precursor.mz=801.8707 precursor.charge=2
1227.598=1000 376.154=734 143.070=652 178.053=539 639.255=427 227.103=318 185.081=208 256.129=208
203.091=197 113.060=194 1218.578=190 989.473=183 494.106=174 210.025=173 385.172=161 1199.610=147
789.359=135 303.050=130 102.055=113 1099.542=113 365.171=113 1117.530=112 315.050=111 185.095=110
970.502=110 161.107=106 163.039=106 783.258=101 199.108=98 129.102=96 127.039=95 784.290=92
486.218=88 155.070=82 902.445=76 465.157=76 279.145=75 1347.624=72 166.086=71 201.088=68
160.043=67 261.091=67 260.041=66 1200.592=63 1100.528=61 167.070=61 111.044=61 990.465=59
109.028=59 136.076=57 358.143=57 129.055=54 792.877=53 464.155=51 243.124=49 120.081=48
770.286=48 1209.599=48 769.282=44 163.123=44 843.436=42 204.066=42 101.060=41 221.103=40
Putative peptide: (+42.01)-AAAETQSLREQPEM, probability 0.90
Mods: acetylation on the N-terminus | Calculated monoisotopic mass: 1601.7355 Da | Mass error: -5.4 ppm | Intensity explained: 41% | Backbone bonds with an ion: 10 of 13 | Taxon: Homo sapiens | Observed mass: 1601.727 Da
Assignments: {"102.055": "Imm-E", "185.095": "b2+", "256.129": "b3+", "261.091": "y2-H2O+", "358.143": "y3-H2O+", "376.154": "y3+", "385.172": "b4+", "486.218": "b5+", "789.359": "y6+", "792.877": "p-H2O++", "902.445": "y7+", "970.502": "b9+", "989.473": "y8+", "1099.542": "b10+", "1117.530": "y9+", "1199.610": "a11+", "1209.599": "b11-H2O+", "1218.578": "y10+", "1227.598": "b11+", "1347.624": "y11+"}

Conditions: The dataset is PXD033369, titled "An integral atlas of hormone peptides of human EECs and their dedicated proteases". Species: Homo sapiens. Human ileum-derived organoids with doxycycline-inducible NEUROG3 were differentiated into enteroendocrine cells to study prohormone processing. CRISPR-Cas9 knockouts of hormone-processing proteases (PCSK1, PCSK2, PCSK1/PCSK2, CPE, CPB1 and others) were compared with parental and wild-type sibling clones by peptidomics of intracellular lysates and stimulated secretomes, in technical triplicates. Recorded for this sample: genotype: CPE knockout. No protease was added before measurement. The data come from Orbitrap Exploris 480.